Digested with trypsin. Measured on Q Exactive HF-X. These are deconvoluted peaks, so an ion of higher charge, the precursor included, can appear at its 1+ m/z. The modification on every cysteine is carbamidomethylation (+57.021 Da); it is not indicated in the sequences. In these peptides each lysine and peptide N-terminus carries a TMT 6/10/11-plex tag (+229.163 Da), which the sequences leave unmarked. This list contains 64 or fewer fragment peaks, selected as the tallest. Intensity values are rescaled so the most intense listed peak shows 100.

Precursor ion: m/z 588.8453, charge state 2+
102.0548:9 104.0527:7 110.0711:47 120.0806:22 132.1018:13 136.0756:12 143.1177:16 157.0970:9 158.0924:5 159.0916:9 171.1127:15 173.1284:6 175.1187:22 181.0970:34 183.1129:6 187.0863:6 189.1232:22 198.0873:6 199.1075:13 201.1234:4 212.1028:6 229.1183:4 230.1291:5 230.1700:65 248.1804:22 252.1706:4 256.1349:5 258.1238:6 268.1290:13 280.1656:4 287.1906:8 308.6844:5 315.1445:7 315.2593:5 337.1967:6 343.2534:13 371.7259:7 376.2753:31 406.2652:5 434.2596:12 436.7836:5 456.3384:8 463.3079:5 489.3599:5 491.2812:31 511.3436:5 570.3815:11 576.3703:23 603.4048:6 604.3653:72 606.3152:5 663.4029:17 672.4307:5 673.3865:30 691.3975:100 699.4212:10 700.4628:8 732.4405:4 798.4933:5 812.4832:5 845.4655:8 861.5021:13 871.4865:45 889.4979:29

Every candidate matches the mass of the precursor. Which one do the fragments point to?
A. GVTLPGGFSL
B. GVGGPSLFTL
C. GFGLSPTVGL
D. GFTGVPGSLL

C; GFGLSPTVGL. The b and y ion matches total 2 for A, 2 for B, 8 for C and 5 for D.

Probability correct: 99%
Labelled peaks: 120.0806 immonium F, 132.1018 y1, 157.0970 int(VG), 171.1127 y2-H2O, 173.1284 int(LS-CO), 181.0970 int(PT-H2O), 183.1129 int(LS-H2O), 189.1232 y2, 199.1075 int(PT), 201.1234 int(LS), 230.1700 cleaved tag, 287.1906 b1, 406.2652 a2, 434.2596 b2, 491.2812 b3, 576.3703 a4, 604.3653 b4, 663.4029 a5, 673.3865 b5-H2O, 691.3975 b5, 861.5021 a7, 871.4865 b7-H2O, 889.4979 b7